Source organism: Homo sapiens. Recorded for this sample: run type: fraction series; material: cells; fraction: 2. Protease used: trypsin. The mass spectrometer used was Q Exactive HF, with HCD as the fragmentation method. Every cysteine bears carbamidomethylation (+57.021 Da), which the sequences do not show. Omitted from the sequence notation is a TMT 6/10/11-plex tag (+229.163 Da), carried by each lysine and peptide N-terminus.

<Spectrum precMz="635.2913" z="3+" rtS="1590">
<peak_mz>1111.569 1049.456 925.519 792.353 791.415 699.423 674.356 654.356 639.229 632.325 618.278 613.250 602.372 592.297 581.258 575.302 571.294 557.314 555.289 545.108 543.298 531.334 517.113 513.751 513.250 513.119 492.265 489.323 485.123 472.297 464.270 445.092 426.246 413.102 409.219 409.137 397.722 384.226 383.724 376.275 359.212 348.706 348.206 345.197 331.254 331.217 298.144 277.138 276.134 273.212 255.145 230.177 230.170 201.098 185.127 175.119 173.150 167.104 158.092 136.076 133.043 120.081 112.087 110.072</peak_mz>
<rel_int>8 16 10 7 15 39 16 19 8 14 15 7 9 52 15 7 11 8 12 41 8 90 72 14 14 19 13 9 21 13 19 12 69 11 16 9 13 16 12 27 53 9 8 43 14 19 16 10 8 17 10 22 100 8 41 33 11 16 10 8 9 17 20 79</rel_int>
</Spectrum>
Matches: {"DFM(ox)GCQEHVEPGPR": "near certain, 99%"}
Mods: oxidation on M3 | Molecular formula: C77[13C]4H123N22[15N]O26S2 | Calculated mass: 1902.8556 Da | Bonds covered: 7 of 13 | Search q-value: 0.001 | Protein match: Matrix metalloproteinase-15 (MMP15, P51511) | Position in protein: 555-568 | Observed mass: 1902.852 Da
Interpreted peaks: imm. H = 110.072 | imm. R-NH3 = 112.087 | imm. F = 120.081 | imm. C(cam) = 133.043 | y1-NH3 = 158.092 | y1 = 175.119 | whole tag = 230.170 | y2-NH3 = 255.145 | b1 = 345.197 | y4-NH3 = 409.219 | y4 = 426.246 | a2 = 464.270 | b2 = 492.265 | y5 = 555.289 | b3-CH4SO = 575.302 | b4-CH4SO = 632.325 | y6 = 654.356 | y7 = 791.415 | b5-CH4SO = 792.353 | b7-CH4SO = 1049.456